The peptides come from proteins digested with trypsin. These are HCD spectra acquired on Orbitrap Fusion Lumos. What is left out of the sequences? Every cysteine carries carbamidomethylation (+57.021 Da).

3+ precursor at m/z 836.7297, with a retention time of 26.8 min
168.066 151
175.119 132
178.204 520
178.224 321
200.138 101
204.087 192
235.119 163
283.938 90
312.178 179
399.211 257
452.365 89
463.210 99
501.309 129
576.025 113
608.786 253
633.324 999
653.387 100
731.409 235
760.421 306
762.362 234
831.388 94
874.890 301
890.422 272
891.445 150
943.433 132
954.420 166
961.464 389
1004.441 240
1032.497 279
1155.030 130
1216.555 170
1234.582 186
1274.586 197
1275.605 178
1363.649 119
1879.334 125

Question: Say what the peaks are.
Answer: 175.119 = y1, 200.138 = b2, 235.119 = int(PH), 312.178 = y2, 399.211 = y3, 501.309 = b5, 608.786 = y10-H2O++, 633.324 = y5, 760.421 = b8, 762.362 = y6, 874.890 = y14++, 890.422 = y7, 943.433 = y8-H2O, 961.464 = y8, 1004.441 = y17++, 1032.497 = y9, 1155.030 = y20++, 1216.555 = y10-H2O, 1234.582 = y10, 1274.586 = b12

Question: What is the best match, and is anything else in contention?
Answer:
1. KATTVTGTPCQEW(ox)AAQEPHSHR | 0.90

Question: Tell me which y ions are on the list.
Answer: y1, y2, y3, y5, y6, y7, y8, y9, y10, y14, y17 and y20.

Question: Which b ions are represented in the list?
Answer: b2, b5, b8 and b12.